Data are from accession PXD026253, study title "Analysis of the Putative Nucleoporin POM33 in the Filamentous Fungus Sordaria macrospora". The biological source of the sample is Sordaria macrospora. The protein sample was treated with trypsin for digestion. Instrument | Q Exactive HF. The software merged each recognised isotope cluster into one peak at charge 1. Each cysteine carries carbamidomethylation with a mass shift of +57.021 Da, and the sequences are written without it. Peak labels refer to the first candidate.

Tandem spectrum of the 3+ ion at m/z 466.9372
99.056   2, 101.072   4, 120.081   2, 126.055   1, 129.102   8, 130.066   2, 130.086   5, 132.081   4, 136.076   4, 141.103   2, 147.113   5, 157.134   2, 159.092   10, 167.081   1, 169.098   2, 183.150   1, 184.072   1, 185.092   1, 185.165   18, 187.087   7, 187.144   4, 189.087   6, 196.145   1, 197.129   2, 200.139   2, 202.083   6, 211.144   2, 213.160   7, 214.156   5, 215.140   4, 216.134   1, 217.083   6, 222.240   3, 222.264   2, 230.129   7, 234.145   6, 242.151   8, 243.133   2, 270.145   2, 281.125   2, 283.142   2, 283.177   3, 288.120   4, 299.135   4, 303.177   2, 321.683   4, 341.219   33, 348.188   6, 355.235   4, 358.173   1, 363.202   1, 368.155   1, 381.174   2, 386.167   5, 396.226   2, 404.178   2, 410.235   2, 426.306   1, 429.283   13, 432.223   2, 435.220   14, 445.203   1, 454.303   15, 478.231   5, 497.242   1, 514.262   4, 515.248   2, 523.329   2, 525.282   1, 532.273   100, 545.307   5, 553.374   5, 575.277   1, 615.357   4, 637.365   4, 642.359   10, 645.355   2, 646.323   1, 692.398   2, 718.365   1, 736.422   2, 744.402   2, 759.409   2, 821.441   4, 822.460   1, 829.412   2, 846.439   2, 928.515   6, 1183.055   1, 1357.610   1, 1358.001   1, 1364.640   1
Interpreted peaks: 147.11 y1 | 234.15 y2 | 348.19 y3 | 435.22 y4 | 532.27 y5 | 645.36 y6 | 846.44 y8 | 213.16 b2 | 341.22 b3 | 454.30 b4 | 553.37 b5 | 129.10 y1-H2O | 130.09 y1-NH3 | 216.13 y2-H2O | 514.26 y5-H2O | 515.25 y5-NH3 | 829.41 y8-NH3 | 185.17 a2 | 426.31 a4 | 167.08 internal-PS-H2O | 183.15 internal-LP-CO | 184.07 internal-SN-H2O | 185.09 internal-PS | 202.08 internal-SN | 211.14 internal-LP | 214.16 internal-IQ-CO | 242.15 internal-IQ | 281.13 internal-PSN-H2O | 299.14 internal-PSN | 355.24 internal-IQL | 386.17 internal-PSNS | 101.07 Q immonium
Matches: {"VIQLVSNLPSNSK": "99%"}
PTMs: none; Chemical formula: C61H107N17O20; Precursor mass error: +1.4 ppm; Protein match: Linoleate diol synthase (SMACR_09193, A0A8S9A3N1); Organism: Sordaria macrospora